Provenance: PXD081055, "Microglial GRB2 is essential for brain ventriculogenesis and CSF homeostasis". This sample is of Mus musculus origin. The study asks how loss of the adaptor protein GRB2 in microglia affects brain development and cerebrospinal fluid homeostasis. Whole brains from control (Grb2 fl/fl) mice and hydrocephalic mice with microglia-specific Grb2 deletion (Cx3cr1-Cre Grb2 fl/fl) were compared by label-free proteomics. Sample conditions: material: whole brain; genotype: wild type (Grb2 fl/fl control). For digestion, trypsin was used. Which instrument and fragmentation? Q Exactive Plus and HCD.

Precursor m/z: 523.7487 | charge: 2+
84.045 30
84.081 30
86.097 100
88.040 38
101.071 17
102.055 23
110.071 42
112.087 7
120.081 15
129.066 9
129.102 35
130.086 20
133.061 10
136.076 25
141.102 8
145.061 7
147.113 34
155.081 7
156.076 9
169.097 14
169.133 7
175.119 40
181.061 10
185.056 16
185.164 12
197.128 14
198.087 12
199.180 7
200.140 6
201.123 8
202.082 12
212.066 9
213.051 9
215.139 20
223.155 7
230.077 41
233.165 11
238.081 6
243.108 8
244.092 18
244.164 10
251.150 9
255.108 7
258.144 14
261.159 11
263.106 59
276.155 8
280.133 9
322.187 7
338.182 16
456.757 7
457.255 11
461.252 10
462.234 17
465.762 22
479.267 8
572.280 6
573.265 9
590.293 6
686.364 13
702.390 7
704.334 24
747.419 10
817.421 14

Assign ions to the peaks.
immonium L/I 86.097; b2 230.077; a1 88.040; y1-H2O 129.102; y1 147.113; immonium K-NH3 84.081; immonium E-H2O 84.045; y5 704.334; immonium E 102.055; y1-NH3 130.086; immonium Q 101.071; y3 462.234; y2-H2O 258.144; y6 817.421; a2 202.082; b2-NH3 213.051; b2-H2O 212.066; y4-NH3 573.265; y2 276.155; y4 590.293; y4-H2O 572.280

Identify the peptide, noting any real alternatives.
DNLNQWEK
Posterior probability: 99%

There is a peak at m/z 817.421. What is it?
Ion y6 is the peak at m/z 817.421: the last 6 residues (LNQWEK), charge 1+.